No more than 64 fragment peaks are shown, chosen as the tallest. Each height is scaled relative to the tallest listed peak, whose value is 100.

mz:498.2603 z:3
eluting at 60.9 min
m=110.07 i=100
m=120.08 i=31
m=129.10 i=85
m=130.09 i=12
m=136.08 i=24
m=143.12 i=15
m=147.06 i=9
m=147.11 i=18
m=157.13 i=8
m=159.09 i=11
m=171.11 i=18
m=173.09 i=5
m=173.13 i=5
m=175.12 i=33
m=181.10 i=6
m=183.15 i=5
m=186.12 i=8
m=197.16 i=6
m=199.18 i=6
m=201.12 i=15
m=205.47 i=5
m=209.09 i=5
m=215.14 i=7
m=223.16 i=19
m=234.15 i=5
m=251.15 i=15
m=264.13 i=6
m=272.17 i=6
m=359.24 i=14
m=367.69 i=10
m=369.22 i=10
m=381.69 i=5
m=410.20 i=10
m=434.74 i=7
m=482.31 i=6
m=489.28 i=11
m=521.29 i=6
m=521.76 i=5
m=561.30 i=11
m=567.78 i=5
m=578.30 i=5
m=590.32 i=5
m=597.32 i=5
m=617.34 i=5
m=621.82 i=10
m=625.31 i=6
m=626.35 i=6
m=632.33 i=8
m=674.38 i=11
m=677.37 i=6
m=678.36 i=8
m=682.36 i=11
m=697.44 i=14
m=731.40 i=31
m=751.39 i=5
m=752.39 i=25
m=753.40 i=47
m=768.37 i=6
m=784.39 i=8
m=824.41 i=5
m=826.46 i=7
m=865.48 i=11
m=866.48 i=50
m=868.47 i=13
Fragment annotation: immonium H = 110.07, y1 = 175.12, a2 = 223.16, b2 = 251.15, y3 = 359.24, b6²⁺ = 381.69, b7²⁺ = 410.20, y8²⁺ = 434.74, y9²⁺ = 521.76, y5 = 561.30, b10²⁺ = 567.78, y10²⁺ = 578.30, a5 = 597.32, y11²⁺ = 621.82, b5 = 625.31, y6 = 674.38, y12²⁺ = 678.36, y7 = 731.40, y8 = 868.47
Best match: HLSLC[+71.0371]HGLSDLAR
P(correct): 90%
Theoretical neutral mass: 1491.7616 Da
Precursor mass error: -1.7 ppm
Share of listed intensity explained: 35%
Backbone bonds with an ion: 10 of 12
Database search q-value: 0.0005
Species: Homo sapiens
Observed mass: 1491.759 Da
Residues whose order the peaks leave open: S9-D10, L11-A12

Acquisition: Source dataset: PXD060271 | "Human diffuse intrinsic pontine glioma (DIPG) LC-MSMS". The sample is from Homo sapiens. Conditions of this sample: material: cells; extract: anti-Flag immunoprecipitation. Proteins were proteolysed with trypsin. Run on Q Exactive HF, fragmented with HCD.